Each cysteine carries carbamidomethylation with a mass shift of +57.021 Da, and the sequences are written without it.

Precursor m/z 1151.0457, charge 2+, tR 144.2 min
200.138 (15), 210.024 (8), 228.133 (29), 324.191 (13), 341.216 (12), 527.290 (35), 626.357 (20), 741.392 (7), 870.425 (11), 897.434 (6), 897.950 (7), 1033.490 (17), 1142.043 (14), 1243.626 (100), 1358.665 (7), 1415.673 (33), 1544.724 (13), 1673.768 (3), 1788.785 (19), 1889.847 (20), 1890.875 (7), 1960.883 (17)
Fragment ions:
| m/z | ion |
|---|---|
| 527.290 | y5 |
| 626.357 | y6 |
| 741.392 | y7 |
| 870.425 | y8 |
| 1033.490 | y9 |
| 1243.626 | y11 |
| 1358.665 | y12 |
| 1415.673 | y13 |
| 1544.724 | y14 |
| 1673.768 | y15 |
| 1788.785 | y16 |
| 1889.847 | y17 |
| 1960.883 | y18 |
| 228.133 | b2 |
| 341.216 | b3 |
| 324.191 | b3-NH3 |
| 200.138 | a2 |
| 1142.043 | precursor-H2O++ |
Best hit: QVIATDEEGDPLYEDVGPTPR - near certain, 99%
Chemical formula: C99H153N25O38; Mass error: -1.7 ppm; Explained intensity: 93%; Bonds covered: 14 of 20; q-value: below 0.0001; Protein: Pilin assembly protein (PP_1504, Q88MR5); Residues: 84-104; Species: Pseudomonas putida

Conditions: Sample: Pseudomonas putida KT2440. Recorded for this sample: strain: PaW85 (KT2440 isogenic); material: whole cells; genotype: wild type; medium: M9 glucose + casamino acids; time: mid-log phase. The protease here was trypsin. The mass spectrometer was LTQ Orbitrap XL.